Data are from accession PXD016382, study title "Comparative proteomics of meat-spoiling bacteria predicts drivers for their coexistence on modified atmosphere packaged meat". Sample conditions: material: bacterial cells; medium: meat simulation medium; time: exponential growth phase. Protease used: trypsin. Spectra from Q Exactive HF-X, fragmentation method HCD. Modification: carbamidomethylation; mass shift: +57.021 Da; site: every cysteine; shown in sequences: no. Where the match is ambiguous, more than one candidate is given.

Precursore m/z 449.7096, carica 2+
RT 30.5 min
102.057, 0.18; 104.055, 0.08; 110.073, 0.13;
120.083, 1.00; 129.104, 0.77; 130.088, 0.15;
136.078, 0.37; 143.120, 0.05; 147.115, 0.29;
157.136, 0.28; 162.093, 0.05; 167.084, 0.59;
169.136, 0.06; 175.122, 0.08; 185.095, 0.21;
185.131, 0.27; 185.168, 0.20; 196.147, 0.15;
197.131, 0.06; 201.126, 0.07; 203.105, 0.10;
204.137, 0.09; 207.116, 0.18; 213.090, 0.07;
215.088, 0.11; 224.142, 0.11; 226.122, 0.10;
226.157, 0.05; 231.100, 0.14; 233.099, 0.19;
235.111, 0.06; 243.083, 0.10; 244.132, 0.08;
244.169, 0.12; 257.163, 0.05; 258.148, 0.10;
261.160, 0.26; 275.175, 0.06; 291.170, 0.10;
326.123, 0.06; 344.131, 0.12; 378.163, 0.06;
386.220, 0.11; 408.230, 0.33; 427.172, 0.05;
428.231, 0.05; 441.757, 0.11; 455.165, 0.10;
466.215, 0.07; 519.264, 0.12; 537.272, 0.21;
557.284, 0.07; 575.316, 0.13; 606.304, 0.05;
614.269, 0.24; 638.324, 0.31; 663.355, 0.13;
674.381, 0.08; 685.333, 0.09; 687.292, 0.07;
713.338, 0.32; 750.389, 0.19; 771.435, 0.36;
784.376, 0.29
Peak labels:
147.115	y1 +K
261.160	y2 +N
408.230	y3 +F
537.272	y4 +E
638.324	y5 +T
129.104	y1-H2O
130.088	y1-NH3
244.132	y2-NH3
519.264	y4-H2O
243.083	b2-H2O
344.131	b3-H2O
102.057	a1
233.099	a2
104.055	immonium M
120.083	immonium F
Rank 1: EMTEFNK, 0.99
Modifications: none | Precursor mass error: +16.0 ppm | Matched intensity: 39% | Backbone bonds with an ion: 5 of 6 | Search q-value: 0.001 | Taxon: Carnobacterium maltaromaticum | Residues whose order the peaks leave open: E1-M2